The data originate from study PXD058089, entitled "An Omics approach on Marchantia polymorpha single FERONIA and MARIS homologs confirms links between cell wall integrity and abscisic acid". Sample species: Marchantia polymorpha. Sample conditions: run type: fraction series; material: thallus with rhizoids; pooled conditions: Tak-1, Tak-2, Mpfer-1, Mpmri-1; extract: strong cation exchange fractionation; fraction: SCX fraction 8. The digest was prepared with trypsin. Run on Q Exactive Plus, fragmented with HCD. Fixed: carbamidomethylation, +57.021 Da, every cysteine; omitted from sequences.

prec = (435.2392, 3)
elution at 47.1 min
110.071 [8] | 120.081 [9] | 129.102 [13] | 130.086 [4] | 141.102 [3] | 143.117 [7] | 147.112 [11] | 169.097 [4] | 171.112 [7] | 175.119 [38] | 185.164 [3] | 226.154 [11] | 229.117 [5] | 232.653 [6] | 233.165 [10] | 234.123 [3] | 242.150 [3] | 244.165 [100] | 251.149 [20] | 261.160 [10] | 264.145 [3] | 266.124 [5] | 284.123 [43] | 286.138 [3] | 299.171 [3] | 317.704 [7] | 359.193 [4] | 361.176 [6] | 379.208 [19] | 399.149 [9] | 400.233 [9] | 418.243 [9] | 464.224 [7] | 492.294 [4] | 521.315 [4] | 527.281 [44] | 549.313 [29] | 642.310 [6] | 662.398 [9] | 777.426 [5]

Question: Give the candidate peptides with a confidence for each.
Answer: LHQLGLDPADPK (prob. 99%)

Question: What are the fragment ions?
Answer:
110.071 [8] [immonium H] | 120.081 [9] [n/a] | 129.102 [13] [y_1-H2O] | 130.086 [4] [y_1-NH3] | 141.102 [3] [int. PA-CO] | 143.117 [7] [int. LG-CO] | 147.112 [11] [y_1] | 169.097 [4] [int. PA] | 171.112 [7] [int. LG] | 175.119 [38] [n/a] | 185.164 [3] [n/a] | 226.154 [11] [y_2-H2O] | 229.117 [5] [int. LD] | 232.653 [6] [n/a] | 233.165 [10] [n/a] | 234.123 [3] [n/a] | 242.150 [3] [int. QL] | 244.165 [100] [y_2] | 251.149 [20] [b_2] | 261.160 [10] [n/a] | 264.145 [3] [y_5++] | 266.124 [5] [int. HQ] | 284.123 [43] [int. DPA] | 286.138 [3] [int. GLD] | 299.171 [3] [int. QLG] | 317.704 [7] [n/a] | 359.193 [4] [y_3] | 361.176 [6] [n/a] | 379.208 [19] [b_3] | 399.149 [9] [int. DPAD] | 400.233 [9] [n/a] | 418.243 [9] [n/a] | 464.224 [7] [n/a] | 492.294 [4] [b_4] | 521.315 [4] [a_5] | 527.281 [44] [y_5] | 549.313 [29] [b_5] | 642.310 [6] [y_6] | 662.398 [9] [b_6] | 777.426 [5] [b_7]